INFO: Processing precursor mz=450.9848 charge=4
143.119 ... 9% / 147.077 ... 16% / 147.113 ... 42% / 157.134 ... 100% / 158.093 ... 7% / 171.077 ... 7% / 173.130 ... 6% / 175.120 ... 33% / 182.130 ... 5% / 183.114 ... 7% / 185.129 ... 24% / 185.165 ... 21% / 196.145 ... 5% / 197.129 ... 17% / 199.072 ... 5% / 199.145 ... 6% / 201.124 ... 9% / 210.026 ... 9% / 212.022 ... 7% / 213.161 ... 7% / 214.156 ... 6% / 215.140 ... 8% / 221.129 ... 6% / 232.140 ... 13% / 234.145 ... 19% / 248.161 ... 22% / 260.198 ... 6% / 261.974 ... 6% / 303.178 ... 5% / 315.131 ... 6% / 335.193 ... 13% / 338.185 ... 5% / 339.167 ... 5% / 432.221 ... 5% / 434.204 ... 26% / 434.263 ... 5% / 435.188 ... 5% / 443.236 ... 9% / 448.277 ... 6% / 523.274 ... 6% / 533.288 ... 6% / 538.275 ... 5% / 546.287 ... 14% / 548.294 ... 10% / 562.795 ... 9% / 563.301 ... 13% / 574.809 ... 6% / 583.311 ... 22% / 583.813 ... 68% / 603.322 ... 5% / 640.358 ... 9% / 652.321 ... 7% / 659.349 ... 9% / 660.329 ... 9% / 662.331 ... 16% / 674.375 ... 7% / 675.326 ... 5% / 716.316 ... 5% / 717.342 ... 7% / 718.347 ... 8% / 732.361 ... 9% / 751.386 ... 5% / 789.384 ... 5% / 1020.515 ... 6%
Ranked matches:
- VLPGHTPGQVVEHM[Oxidation]QR [high]
PTMs: oxidation on M14
Chemical formula: C77H125N25O23S
Share of listed intensity explained: 12%
Bonds covered: 4 of 15
Fragment assignments:
143.119 ... 9% (unassigned) / 147.077 ... 16% (unassigned) / 147.113 ... 42% (unassigned) / 157.134 ... 100% (unassigned) / 158.093 ... 7% (y1-NH3) / 171.077 ... 7% (unassigned) / 173.130 ... 6% (unassigned) / 175.120 ... 33% (y1) / 182.130 ... 5% (unassigned) / 183.114 ... 7% (unassigned) / 185.129 ... 24% (unassigned) / 185.165 ... 21% (a2) / 196.145 ... 5% (unassigned) / 197.129 ... 17% (unassigned) / 199.072 ... 5% (unassigned) / 199.145 ... 6% (unassigned) / 201.124 ... 9% (unassigned) / 210.026 ... 9% (unassigned) / 212.022 ... 7% (unassigned) / 213.161 ... 7% (b2) / 214.156 ... 6% (unassigned) / 215.140 ... 8% (unassigned) / 221.129 ... 6% (unassigned) / 232.140 ... 13% (unassigned) / 234.145 ... 19% (unassigned) / 248.161 ... 22% (unassigned) / 260.198 ... 6% (unassigned) / 261.974 ... 6% (unassigned) / 303.178 ... 5% (y2) / 315.131 ... 6% (unassigned) / 335.193 ... 13% (unassigned) / 338.185 ... 5% (unassigned) / 339.167 ... 5% (unassigned) / 432.221 ... 5% (unassigned) / 434.204 ... 26% (unassigned) / 434.263 ... 5% (unassigned) / 435.188 ... 5% (unassigned) / 443.236 ... 9% (unassigned) / 448.277 ... 6% (unassigned) / 523.274 ... 6% (y4-CH4SO) / 533.288 ... 6% (unassigned) / 538.275 ... 5% (unassigned) / 546.287 ... 14% (unassigned) / 548.294 ... 10% (unassigned) / 562.795 ... 9% (unassigned) / 563.301 ... 13% (unassigned) / 574.809 ... 6% (unassigned) / 583.311 ... 22% (unassigned) / 583.813 ... 68% (unassigned) / 603.322 ... 5% (unassigned) / 640.358 ... 9% (unassigned) / 652.321 ... 7% (y5-CH4SO) / 659.349 ... 9% (unassigned) / 660.329 ... 9% (unassigned) / 662.331 ... 16% (unassigned) / 674.375 ... 7% (unassigned) / 675.326 ... 5% (unassigned) / 716.316 ... 5% (y5) / 717.342 ... 7% (unassigned) / 718.347 ... 8% (unassigned) / 732.361 ... 9% (unassigned) / 751.386 ... 5% (y6-CH4SO) / 789.384 ... 5% (unassigned) / 1020.515 ... 6% (unassigned)

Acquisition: organism=Chlamydomonas reinhardtii. The protease here was trypsin. Run on Orbitrap Exploris 480.